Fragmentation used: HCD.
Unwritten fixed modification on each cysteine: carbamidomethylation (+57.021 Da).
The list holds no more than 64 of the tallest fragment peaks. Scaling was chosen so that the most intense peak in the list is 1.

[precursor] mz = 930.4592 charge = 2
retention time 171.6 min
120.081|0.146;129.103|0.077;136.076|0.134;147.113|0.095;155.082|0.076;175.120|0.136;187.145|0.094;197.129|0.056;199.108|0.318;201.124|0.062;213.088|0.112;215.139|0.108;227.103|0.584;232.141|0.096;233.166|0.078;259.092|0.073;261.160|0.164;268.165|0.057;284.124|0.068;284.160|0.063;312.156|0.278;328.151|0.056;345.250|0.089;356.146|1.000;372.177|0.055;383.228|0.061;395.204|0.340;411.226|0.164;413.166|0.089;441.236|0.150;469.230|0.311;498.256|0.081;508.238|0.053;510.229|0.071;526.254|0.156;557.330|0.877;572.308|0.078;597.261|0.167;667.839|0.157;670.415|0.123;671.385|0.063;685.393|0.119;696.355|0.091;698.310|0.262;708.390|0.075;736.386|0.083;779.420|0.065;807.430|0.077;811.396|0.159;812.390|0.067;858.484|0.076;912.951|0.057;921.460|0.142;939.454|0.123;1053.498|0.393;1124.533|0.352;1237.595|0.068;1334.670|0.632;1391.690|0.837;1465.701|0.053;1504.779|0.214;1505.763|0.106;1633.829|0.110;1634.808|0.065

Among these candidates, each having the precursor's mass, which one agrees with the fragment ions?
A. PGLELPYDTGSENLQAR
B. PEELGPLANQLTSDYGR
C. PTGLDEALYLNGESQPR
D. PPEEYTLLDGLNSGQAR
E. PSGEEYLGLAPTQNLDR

It is B, PEELGPLANQLTSDYGR.

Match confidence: almost certain
Fragment matches:
175.120,y1
232.141,y2
395.204,y3
510.229,y4
597.261,y5
698.310,y6
811.396,y7
939.454,y8
1053.498,y9
1124.533,y10
1334.670,y12
667.839,y12++
1391.690,y13
696.355,y13++
1504.779,y14
1633.829,y15
227.103,b2
356.146,b3
469.230,b4
526.254,b5
736.386,b7
807.430,b8
921.460,b9
1465.701,b14
508.238,b5-H2O
199.108,a2
328.151,a3
441.236,a4
498.256,a5
708.390,a7
155.082,internal-GP
187.145,internal-LT-CO
197.129,internal-LT-H2O
215.139,internal-LT
259.092,internal-EE
268.165,internal-LGP
372.177,internal-EEL
136.076,immonium Y